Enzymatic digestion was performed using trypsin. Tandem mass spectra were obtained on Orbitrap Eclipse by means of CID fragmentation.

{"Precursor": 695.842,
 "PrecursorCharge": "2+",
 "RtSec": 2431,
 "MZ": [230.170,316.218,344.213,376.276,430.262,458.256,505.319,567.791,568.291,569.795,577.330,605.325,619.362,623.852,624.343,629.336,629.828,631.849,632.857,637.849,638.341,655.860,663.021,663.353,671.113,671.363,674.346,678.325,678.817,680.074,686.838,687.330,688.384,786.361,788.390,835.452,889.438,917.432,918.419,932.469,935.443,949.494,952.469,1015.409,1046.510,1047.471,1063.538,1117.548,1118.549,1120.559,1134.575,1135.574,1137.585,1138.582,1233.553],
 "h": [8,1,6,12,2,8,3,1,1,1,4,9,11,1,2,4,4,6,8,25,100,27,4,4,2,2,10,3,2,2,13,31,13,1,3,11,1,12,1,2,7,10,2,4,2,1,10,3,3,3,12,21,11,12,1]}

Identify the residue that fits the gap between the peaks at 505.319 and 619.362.
The gap comes to 114.043. The residue that fits is asparagine (N), residue mass 114.043.

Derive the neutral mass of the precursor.
The neutral mass is 1389.669 Da, from (m/z − 1.00728) × 2.

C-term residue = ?
Lysine [K].

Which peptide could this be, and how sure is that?
(tmt)-NNFS(ph)NEK(tmt) 0.99

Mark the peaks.
* 230.17 = tag ion
* 316.22 = a1
* 344.21 = b1
* 376.28 = y1
* 430.26 = a2
* 458.26 = b2
* 505.32 = y2
* 577.33 = a3
* 605.33 = b3
* 619.36 = y3
* 674.35 = b4-H3PO4
* 686.84 = prec-H2O++
* 687.33 = prec-NH3++
* 688.38 = y4-H3PO4
* 786.36 = y4
* 788.39 = b5-H3PO4
* 835.45 = y5-H3PO4
* 917.43 = b6-H3PO4
* 949.49 = y6-H3PO4
* 1015.41 = b6
* 1047.47 = y6

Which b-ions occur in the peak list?
b1, b2, b3 and b6.